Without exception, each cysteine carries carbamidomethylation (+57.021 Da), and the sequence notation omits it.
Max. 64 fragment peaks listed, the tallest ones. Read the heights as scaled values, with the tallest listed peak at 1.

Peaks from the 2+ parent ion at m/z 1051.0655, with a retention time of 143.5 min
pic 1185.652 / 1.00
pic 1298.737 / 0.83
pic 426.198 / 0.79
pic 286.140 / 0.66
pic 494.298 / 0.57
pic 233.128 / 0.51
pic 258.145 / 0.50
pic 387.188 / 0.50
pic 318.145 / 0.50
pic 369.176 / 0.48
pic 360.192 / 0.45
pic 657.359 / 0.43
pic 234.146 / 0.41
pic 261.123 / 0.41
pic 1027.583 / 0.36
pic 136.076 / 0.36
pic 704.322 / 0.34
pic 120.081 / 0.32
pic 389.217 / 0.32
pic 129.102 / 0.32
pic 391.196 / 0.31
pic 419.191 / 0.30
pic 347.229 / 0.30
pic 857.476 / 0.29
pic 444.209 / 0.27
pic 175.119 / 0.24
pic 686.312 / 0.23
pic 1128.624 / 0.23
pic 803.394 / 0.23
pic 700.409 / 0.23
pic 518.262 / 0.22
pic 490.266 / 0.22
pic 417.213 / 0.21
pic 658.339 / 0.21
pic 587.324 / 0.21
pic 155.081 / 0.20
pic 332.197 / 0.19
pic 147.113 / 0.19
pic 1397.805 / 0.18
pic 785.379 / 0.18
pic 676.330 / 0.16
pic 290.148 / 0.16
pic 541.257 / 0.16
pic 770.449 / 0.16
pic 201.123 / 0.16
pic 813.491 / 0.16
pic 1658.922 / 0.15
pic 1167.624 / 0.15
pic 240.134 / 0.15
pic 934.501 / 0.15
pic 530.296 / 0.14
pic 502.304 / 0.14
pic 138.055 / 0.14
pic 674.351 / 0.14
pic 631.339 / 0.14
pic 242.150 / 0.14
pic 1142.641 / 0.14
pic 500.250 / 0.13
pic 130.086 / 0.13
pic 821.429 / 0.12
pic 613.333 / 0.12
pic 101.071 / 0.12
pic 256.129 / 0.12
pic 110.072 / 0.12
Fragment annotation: 120.081 immonium F; 129.102 y1-H2O; 130.086 y1-NH3; 136.076 immonium Y; 147.113 y1; 155.081 internal-GP; 201.123 internal-VT; 233.128 internal-PY-CO; 234.146 y2; 256.129 internal-TGP; 258.145 a3; 261.123 internal-PY; 286.140 b3; 318.145 internal-GPY; 347.229 y3; 360.192 internal-PYV; 369.176 b4-H2O; 387.188 b4; 417.213 internal-GPYV; 419.191 internal-TGPY; 426.198 b5-H2O; 444.209 b5; 494.298 y4; 530.296 internal-PYVLG; 541.257 b6; 657.359 y5; 676.330 a7; 686.312 b7-H2O; 704.322 b7; 770.449 y6; 785.379 b8-H2O; 803.394 b8; 857.476 y7; 1027.583 y9; 1128.624 y10; 1185.652 y11; 1298.737 y12; 1397.805 y13
Suggested sequence: (+27.99)-TGVTGPYVLGTGLSLYFLSK
Posterior probability: 65%
Lower-ranked matches: TGVT(+27.99)GPYVLGTGLSLYFLSK, 15%; T(+27.99)GVTGPYVLGTGLSLYFLSK, 5%
Source protein: ATP synthase peripheral stalk subunit b, mitochondrial (Atp5pb, Q9CQQ7) | Location: 71-90 | Taxon: Mus musculus | Precursor neutral mass: 2100.116 Da

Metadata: This sample is of Mus musculus origin. Sample details: genotype: wild type; material: forebrain; extract: integral membrane fraction (carbonate-extracted); time: adult. The sample was digested using trypsin.